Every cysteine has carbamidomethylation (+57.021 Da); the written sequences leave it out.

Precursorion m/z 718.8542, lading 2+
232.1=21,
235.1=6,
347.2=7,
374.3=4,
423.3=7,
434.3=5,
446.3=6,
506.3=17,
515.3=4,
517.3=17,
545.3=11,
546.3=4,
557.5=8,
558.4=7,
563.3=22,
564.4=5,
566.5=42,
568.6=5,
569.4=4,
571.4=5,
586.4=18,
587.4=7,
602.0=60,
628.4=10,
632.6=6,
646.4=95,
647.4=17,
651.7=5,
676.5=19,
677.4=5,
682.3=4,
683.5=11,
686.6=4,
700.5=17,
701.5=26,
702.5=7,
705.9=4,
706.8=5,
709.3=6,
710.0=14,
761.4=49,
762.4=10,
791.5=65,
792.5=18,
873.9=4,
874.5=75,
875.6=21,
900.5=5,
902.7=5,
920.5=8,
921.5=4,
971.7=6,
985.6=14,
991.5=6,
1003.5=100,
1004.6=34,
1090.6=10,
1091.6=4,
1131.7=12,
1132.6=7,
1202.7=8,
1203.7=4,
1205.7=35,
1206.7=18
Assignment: AYAKELDEAVDGR, probability 0.99
PTMs: none
Elemental formula: C61H97N17O23
Calculated monoisotopic mass: 1435.6943 Da
Precursor mass error: -0.3 ppm
Backbone bonds with an ion: 11 of 12
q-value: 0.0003
Protein: Glutamyl-tRNA(Gln) amidotransferase subunit A (gatA, O06491)
Protein positions: 53-65
Species: Bacillus subtilis
Observed mass: 1435.694 Da
Residues whose order the peaks leave open: G12-R13
Explained peaks:
| m/z | ion |
|---|---|
| 232.1 | y2 |
| 347.2 | y3 |
| 446.3 | y4 |
| 517.3 | y5 |
| 646.4 | y6 |
| 761.4 | y7 |
| 874.5 | y8 |
| 1003.5 | y9 |
| 1131.7 | y10 |
| 566.5 | y10++ |
| 1202.7 | y11 |
| 602.0 | y11++ |
| 683.5 | y12++ |
| 235.1 | b2 |
| 434.3 | b4 |
| 563.3 | b5 |
| 676.5 | b6 |
| 791.5 | b7 |
| 920.5 | b8 |
| 991.5 | b9 |
| 1090.6 | b10 |
| 1205.7 | b11 |
| 628.4 | y6-H2O |
| 985.6 | y9-H2O |
| 557.5 | y10-H2O++ |
| 545.3 | b5-H2O |
| 710.0 | parent-H2O++ |
| 564.4 | b5 iso1 |
| 647.4 | y6 iso1 |
| 677.4 | b6 iso1 |
| 762.4 | y7 iso1 |
| 792.5 | b7 iso1 |
| 875.6 | y8 iso1 |
| 921.5 | b8 iso1 |
| 1004.6 | y9 iso1 |
| 1091.6 | b10 iso1 |
| 1132.6 | y10 iso1 |
| 1203.7 | y11 iso1 |
| 1206.7 | b11 iso1 |

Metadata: Species: Bacillus subtilis subsp. subtilis str. 168. Sample details: strain: 168 trp+; material: cells (intracellular proteins); extract: Arg-C digest; method: LTQ Orbitrap Elite, CID. Fragmentation | CID. Low-resolution MS/MS; allow 0.5 m/z on fragment masses.